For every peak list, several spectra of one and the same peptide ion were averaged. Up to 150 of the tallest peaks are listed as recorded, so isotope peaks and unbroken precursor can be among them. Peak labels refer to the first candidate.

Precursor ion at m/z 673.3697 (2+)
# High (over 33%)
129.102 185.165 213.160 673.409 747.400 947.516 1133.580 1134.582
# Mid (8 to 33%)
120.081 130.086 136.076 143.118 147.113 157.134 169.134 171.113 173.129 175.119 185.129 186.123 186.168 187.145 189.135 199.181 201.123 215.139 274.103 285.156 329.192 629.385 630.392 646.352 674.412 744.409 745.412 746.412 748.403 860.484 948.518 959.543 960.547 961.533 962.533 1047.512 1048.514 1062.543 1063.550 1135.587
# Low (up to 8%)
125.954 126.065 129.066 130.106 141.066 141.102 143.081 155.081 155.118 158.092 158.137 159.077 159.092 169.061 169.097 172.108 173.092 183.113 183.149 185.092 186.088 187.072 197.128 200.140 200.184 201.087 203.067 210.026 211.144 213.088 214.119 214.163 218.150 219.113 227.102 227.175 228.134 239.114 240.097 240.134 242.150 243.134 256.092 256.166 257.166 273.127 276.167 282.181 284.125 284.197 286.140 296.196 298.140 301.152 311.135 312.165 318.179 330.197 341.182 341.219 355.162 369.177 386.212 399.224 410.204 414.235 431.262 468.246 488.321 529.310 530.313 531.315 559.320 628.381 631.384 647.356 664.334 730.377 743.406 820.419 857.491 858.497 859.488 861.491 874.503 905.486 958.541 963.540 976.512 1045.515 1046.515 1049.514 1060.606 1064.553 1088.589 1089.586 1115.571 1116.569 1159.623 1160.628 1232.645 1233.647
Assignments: 175.119 is y1 +R; 318.179 is y2 +E(me); 431.262 is y3 +L; 559.320 is y4 +Q; 646.352 is y5 +S; 747.400 is y6 +T; 860.484 is y7 +I; 947.516 is y8 +S; 1062.543 is y9 +D; 1133.580 is y10 +A; 1232.645 is y11 +V; 213.160 is b2 +LV; 284.197 is b3 +A; 399.224 is b4 +D; 158.092 is y1-17; 301.152 is y2-17; 414.235 is y3-17; 730.377 is y6-17; 1045.515 is y9-17; 1115.571 is y10-18; 468.246 is b5-18; 185.165 is a2; 143.118 is VA-28 internal; 159.077 is AD-28 internal; 171.113 is VA internal; 173.129 is SI-28 internal; 183.113 is SI-18 internal; 187.072 is AD internal; 187.145 is IT-28 internal; 197.128 is IT-18 internal; 201.123 is SI internal; 203.067 is DS internal; 215.139 is IT internal; 242.150 is QL internal; 256.092 is ADS-18 internal; 274.103 is ADS internal; 286.140 is VAD internal; 186.168 is a2 M+1; 214.163 is b2 M+1; 647.356 is y5 M+1; 748.403 is y6 M+1; 861.491 is y7 M+1; 948.518 is y8 M+1; 1063.550 is y9 M+1; 1064.553 is y9 M+2; 1116.569 is y10-18 M+1; 1134.582 is y10 M+1; 1135.587 is y10 M+2; 1233.647 is y11 M+1
Candidate: LVADSITSQLE(me)R
Assignment confidence: 0.90
Competing matches: LVADSITSQLER(me) 0.05
Same sequence; the site is what is uncertain.
Mods: methylation on E11; Cleavages seen: 11 of 11; Order taken from the database: none

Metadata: This sample is of Escherichia coli origin. The fragmentation method was HCD.